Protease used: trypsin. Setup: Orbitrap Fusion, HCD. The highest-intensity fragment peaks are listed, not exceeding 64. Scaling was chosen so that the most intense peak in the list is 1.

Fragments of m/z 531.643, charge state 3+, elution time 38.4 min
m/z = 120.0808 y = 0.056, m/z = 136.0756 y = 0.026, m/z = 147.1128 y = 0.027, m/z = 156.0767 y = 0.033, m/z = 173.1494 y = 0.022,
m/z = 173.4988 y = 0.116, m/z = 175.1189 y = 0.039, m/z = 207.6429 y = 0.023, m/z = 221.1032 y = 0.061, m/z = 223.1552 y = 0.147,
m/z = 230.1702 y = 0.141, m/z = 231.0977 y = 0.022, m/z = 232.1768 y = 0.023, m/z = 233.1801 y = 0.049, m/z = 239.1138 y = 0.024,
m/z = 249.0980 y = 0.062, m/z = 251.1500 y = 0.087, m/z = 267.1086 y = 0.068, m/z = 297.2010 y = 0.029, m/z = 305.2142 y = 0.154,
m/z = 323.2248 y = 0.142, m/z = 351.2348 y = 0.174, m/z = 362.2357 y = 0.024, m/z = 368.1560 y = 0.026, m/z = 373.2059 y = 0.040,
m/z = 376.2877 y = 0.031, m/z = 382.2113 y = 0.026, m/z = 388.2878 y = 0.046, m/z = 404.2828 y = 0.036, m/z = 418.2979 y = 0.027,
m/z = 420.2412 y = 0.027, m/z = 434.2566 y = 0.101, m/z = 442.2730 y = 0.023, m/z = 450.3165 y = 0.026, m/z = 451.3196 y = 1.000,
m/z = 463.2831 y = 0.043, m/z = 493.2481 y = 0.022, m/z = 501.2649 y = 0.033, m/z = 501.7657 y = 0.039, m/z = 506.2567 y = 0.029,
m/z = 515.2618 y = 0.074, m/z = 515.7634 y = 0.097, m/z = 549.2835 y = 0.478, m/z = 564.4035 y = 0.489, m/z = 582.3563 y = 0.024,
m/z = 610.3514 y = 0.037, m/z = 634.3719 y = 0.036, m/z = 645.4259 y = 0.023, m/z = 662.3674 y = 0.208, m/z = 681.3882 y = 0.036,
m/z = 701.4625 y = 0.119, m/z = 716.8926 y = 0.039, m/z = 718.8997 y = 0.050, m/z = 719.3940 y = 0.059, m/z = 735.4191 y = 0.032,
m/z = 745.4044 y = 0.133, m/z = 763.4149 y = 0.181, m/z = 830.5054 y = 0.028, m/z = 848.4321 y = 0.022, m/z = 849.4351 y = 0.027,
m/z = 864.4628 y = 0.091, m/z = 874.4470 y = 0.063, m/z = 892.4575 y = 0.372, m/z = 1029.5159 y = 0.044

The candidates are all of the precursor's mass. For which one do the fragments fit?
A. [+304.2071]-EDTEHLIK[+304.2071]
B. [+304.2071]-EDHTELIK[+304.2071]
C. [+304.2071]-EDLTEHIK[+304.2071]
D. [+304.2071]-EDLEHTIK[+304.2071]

C: [+304.2071]-EDLTEHIK[+304.2071]. For the b and y ions, the match counts are 6 for A, 6 for B, 12 for C and 7 for D.

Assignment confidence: 0.99
Fragment assignments:
| m/z | ion |
|---|---|
| 223.1552 | int HI-CO |
| 231.0977 | int TE |
| 239.1138 | int EH-CO |
| 249.0980 | int EH-H2O |
| 251.1500 | int HI |
| 267.1086 | int EH |
| 305.2142 | cleaved tag |
| 351.2348 | y3++ |
| 368.1560 | int TEH |
| 434.2566 | b1 |
| 451.3196 | y1 |
| 506.2567 | b6-H2O++ |
| 515.2618 | b6++ |
| 549.2835 | b2 |
| 564.4035 | y2 |
| 634.3719 | a3 |
| 662.3674 | b3 |
| 701.4625 | y3 |
| 735.4191 | a4 |
| 745.4044 | b4-H2O |
| 763.4149 | b4 |
| 830.5054 | y4 |
| 864.4628 | a5 |
| 874.4470 | b5-H2O |
| 892.4575 | b5 |
| 1029.5159 | b6 |